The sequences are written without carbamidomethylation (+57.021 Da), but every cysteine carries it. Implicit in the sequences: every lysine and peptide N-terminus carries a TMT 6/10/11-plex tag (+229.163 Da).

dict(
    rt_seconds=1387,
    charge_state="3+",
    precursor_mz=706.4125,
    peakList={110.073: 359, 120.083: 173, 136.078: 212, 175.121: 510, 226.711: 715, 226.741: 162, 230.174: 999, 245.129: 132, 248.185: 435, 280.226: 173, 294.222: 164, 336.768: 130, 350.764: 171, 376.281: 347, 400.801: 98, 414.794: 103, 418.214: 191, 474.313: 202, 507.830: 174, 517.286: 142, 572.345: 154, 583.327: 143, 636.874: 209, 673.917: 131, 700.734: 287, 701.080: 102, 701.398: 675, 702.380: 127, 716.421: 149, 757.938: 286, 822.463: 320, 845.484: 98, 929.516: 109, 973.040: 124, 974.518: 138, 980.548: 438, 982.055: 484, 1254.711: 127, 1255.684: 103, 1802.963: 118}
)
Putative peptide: KLQGEEEELEIVSR
Assignment confidence: 0.99
Also possible: n/a
Mods: only the fixed ones; Elemental formula: C86[13C]8H159N21[15N]2O31; Calculated monoisotopic mass: 2116.1781 Da; Explained intensity: 49%; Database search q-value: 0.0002; Order not shown by the fragments: G4-E5, I11-S13
Marked peaks:
m/z 230.17: tag ion
m/z 701.40: b8 2+
m/z 175.12: y1
m/z 822.46: b10 2+
m/z 700.73: prec-NH3 3+
m/z 757.94: b9 2+
m/z 636.87: b7 2+
m/z 474.31: y4
m/z 507.83: b5 2+
m/z 350.76: b2 2+
m/z 294.22: b1 2+
m/z 572.35: b6 2+
m/z 974.52: y8
m/z 245.13: y2-NH3
m/z 1254.71: b7-H2O
m/z 414.79: b3 2+
m/z 701.08: prec-NH3 3+ 13C
m/z 845.48: y7

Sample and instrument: Biological source: Arabidopsis thaliana. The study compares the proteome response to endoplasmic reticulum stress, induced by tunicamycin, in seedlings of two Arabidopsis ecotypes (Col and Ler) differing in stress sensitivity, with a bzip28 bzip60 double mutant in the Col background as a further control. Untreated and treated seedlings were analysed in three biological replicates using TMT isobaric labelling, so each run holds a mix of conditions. The sample: material: whole seedlings. The protein sample was treated with trypsin for digestion. MS/MS on Q Exactive, fragmentation by HCD.